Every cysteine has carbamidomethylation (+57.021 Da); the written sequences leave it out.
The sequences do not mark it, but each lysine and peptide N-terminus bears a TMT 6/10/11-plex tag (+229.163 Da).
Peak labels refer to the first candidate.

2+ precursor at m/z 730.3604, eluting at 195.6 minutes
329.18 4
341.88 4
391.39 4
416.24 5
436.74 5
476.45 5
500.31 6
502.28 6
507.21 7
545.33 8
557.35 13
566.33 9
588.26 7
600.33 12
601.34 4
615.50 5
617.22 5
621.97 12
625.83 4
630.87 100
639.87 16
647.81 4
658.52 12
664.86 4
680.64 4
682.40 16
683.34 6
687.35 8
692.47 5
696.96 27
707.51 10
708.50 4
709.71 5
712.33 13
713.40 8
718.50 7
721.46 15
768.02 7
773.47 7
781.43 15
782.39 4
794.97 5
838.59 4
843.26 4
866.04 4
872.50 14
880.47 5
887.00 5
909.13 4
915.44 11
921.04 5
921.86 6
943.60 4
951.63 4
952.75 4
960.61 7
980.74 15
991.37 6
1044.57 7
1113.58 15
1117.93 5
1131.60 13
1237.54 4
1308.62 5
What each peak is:
parent-H2O++: 721.46
b9-H2O: 1113.58
b6: 872.50
b9: 1131.60
b4: 658.52
y6: 687.35
b5: 773.47
y5: 588.26
b8: 1044.57
y3: 416.24
y2: 329.18
Peptide call: IVESDVGDSFY
Match confidence: likely
Observed mass: 1458.706 Da

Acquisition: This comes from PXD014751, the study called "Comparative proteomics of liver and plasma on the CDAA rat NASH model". The biological material was derived from Rattus norvegicus. Sample details: strain: Han Wistar (RjHan:WI); time: 12 weeks on diet; diet: CDAA and CSAA animals mixed in one TMT plex. Enzymatic digestion was performed using trypsin. Instrument: Orbitrap Fusion Lumos, CID. Expect fragment mass errors of up to 0.5 m/z.